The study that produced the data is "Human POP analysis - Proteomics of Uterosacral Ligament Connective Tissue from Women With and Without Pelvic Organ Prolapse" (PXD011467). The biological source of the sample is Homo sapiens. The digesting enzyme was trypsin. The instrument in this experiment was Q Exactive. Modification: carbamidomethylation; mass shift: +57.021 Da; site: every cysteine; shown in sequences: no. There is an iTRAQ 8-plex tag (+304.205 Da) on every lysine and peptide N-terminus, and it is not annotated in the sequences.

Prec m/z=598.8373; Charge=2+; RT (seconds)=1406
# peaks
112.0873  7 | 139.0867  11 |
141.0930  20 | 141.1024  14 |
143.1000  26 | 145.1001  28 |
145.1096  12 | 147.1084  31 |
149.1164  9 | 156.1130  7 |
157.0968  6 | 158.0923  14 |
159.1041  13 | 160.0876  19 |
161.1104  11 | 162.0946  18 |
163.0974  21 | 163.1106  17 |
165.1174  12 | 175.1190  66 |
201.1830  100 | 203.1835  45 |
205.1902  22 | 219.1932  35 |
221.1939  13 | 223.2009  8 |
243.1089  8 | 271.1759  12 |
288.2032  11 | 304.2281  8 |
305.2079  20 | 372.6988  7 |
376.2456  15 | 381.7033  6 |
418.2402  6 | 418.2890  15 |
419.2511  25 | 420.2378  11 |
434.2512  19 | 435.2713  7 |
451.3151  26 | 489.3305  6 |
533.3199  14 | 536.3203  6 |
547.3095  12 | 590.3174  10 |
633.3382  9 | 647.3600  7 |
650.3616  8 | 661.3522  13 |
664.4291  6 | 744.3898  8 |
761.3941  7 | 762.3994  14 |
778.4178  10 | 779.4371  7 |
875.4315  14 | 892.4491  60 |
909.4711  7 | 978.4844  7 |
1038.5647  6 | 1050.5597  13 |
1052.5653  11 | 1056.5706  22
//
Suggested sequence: NQNTFLR, probability 99%
Molecular formula: C45[13C]7H85N16[15N]O15
Calculated monoisotopic mass: 1195.6616 Da
Explained intensity: 29%
Residues the ladder does not order: none
What each peak is: 175.1190 y(1) | 288.2032 y(2) | 435.2713 y(3) | 536.3203 y(4) | 650.3616 y(5) | 778.4178 y(6) | 419.2511 b(1) | 547.3095 b(2) | 661.3522 b(3) | 762.3994 b(4) | 909.4711 b(5) | 158.0923 y(1)-NH3 | 271.1759 y(2)-NH3 | 418.2402 y(3)-NH3 | 633.3382 y(5)-NH3 | 761.3941 y(6)-NH3 | 744.3898 b(4)-H2O | 892.4491 b(5)-NH3 | 590.3174 prec-NH3++ | 112.0873 imm(R-NH3)